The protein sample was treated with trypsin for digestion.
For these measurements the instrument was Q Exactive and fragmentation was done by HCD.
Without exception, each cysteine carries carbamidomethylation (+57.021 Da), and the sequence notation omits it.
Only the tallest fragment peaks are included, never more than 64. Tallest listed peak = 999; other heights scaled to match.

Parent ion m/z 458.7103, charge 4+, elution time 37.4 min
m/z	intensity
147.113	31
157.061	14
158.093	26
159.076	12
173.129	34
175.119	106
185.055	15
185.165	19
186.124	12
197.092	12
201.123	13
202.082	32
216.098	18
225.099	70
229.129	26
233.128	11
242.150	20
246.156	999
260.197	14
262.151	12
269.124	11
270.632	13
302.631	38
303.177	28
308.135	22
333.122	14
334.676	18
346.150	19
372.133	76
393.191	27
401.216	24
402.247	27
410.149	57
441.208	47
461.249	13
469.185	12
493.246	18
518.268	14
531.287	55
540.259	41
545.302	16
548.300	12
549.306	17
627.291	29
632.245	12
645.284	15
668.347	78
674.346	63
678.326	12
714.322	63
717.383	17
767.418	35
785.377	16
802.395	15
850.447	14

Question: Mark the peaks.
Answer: y1+ (175.119) | y2+ (303.177) | y3+ (402.247) | y4+ (531.287) | y5+ (668.347) | y5++ (334.676) | y6+ (767.418) | y8++ (493.246) | b2+ (225.099) | b3+ (372.133) | b4+ (469.185) | b5+ (632.245) | y1-NH3+ (158.093) | y7-CH4SO+ (850.447) | y8-CH4SO++ (461.249) | b3-CH4SO+ (308.135) | int(NAM[Oxidation]) (333.122)

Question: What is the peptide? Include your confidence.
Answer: SHM[Oxidation]PYTNAM[Oxidation]VHEVQR
Estimated confidence: secure, 99%

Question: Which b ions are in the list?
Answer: b2, b3, b4 and b5.